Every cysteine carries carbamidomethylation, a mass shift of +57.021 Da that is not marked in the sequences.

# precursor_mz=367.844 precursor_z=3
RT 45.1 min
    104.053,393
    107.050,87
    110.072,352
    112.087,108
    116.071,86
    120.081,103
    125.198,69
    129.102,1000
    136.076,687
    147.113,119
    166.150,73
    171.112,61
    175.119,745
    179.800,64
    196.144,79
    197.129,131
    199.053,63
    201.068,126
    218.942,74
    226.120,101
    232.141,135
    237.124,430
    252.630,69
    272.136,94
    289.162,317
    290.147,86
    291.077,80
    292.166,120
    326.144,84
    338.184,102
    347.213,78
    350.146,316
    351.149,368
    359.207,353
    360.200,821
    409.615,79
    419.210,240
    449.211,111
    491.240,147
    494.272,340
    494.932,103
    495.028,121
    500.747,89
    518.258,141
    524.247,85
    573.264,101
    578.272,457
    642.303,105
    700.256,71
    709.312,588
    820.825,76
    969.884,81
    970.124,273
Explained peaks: y1 (175.119) | y2 (289.162) | y3 (360.200) | y4 (491.240) | y5 (578.272) | y6 (709.312) | y7++ (419.210) | y2-NH3 (272.136) | a2 (237.124) | internal YK (292.166) | immonium M (104.053) | immonium R-NH3 (112.087) | immonium Y (136.076)
First choice: TYKMSMANR
Match confidence: 0.99
PTMs: none | Calculated mass: 1100.5107 Da | Explained intensity: 46% | From protein: Carbamoyl-phosphate synthase [ammonia], mitochondrial (CPS1, P31327) | Stretches of unproven order: T1-Y2

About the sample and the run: Taxon: Homo sapiens. Conditions of this sample: method: Q Exactive, LC-MS/MS. Digestion enzyme: trypsin. Fragmentation was done with HCD.